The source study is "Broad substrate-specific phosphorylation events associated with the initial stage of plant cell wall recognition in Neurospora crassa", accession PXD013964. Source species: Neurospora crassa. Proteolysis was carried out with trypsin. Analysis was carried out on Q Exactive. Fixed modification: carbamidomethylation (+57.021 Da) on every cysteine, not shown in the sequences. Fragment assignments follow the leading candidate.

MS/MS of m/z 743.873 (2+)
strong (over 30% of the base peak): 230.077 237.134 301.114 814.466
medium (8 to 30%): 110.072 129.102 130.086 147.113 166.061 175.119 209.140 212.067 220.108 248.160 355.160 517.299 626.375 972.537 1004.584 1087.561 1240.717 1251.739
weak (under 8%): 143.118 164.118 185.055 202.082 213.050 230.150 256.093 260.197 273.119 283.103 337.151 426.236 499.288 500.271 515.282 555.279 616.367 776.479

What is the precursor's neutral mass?
The neutral mass is 1485.731 Da, from (m/z − 1.00728) × 2.

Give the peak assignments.
y1 +K = 147.11, y2 +L = 260.20, y4 +QE = 517.30, y5 +V = 616.37, y7 +PT = 814.47, y9 +GT = 972.54, y10 +D = 1087.56, b2 +DN = 230.08, b3 +A = 301.11, y1-H2O = 129.10, y1-NH3 = 130.09, y4-H2O = 499.29, y4-NH3 = 500.27, b2-H2O = 212.07, b2-NH3 = 213.05, b3-H2O = 283.10, a2 = 202.08, a3 = 273.12, int. PTVQ = 426.24, int. PTVQE = 555.28

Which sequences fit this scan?
DNAVDGTPTVQELK, almost certain, 99%

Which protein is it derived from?
Coatomer subunit beta (NCU04404, Q7RZ70), residues 13 to 26.

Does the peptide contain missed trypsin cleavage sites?
No missed cleavages.

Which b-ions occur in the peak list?
b2 and b3.